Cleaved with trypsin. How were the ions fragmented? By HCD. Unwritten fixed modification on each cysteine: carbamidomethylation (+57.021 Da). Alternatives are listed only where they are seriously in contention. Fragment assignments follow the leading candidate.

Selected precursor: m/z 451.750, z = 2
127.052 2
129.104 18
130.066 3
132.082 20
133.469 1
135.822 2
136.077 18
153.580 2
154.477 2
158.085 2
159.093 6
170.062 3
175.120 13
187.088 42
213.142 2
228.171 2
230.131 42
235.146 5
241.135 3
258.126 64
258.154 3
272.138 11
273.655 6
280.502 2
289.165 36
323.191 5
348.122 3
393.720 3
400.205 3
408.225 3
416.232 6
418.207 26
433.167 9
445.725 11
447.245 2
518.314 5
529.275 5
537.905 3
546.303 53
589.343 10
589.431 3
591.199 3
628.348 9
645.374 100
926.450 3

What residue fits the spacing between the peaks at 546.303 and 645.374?
It works out to 99.071, which fits valine (V) (residue mass 99.068).

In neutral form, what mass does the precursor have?
Mass (neutral) 901.485 Da, computed as (m/z − 1.00728) × 2.

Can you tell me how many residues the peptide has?
Residues: 7.

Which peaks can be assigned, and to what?
y1 175.120, y2 289.165, y3 418.207, y4 546.303, y4++ 273.655, y5 645.374, y5++ 323.191, y6++ 416.232, b2 258.126, y2-NH3 272.138, y4-NH3 529.275, y5-NH3 628.348, a2 230.131, int(VK) 228.171, imm(W) 159.093

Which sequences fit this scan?
AWVKENR 99%